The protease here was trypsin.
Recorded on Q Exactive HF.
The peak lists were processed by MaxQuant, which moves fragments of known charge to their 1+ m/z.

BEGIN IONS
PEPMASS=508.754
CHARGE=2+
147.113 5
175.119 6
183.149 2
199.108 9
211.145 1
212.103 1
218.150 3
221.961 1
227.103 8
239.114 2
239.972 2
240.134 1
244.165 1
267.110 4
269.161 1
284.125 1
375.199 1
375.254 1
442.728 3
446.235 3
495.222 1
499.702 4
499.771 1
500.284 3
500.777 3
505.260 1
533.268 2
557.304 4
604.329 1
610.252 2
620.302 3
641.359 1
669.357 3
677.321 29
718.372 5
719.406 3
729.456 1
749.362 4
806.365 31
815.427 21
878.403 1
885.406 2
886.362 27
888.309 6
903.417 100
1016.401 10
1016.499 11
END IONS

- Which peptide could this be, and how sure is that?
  {"IPEGSSAAER": 0.99}

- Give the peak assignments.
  {"175.119": "y1", "183.149": "a2", "199.108": "int PE-28", "211.145": "b2", "227.103": "int PE", "284.125": "int PEG", "375.199": "y3", "446.235": "y4", "533.268": "y5", "620.302": "y6", "677.321": "y7", "806.365": "y8", "885.406": "y9-18", "903.417": "y9", "1016.499": "prec"}

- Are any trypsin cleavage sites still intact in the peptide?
  It has none.

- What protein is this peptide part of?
  2-oxoglutarate and iron-dependent oxygenase domain-containing protein 3 (Ogfod3, Q9D136), residues 11 to 20.

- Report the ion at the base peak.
  The signal at m/z 903.417 is annotated y9: the last 9 residues (PEGSSAAER), charge 1+.